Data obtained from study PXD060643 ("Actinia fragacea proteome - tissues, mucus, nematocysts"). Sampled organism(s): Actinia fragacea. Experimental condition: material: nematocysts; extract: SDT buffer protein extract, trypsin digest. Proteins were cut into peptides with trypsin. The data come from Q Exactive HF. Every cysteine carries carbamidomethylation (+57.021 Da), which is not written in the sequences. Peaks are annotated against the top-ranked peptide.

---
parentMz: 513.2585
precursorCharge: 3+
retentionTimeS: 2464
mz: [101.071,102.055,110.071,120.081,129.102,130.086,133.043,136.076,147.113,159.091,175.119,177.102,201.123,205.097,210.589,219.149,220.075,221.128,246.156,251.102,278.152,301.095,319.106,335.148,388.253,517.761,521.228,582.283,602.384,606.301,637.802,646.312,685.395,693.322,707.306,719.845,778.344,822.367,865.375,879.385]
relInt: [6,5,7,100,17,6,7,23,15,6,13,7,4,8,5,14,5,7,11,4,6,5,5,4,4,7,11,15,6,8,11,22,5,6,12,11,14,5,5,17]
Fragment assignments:
  101.071 Imm-Q
  102.055 Imm-E
  120.081 Imm-F
  175.119 y_1
  219.149 a_2
  246.156 y_2
  517.761 y_9(2+)
  582.283 b_10(2+)
  637.802 b_11-18(2+)
  646.312 y_11(2+)
  719.845 y_12(2+)
Call: VFQEFAGMRPEAR, near certain, 99%
Modified residues: none
Molecular formula: C68H104N20O19S
Calculated monoisotopic mass: 1536.7507 Da
Error: +1.9 ppm
Share of listed intensity explained: 48%
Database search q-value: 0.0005
Residues whose order the peaks leave open: Q3-E4, F5-P10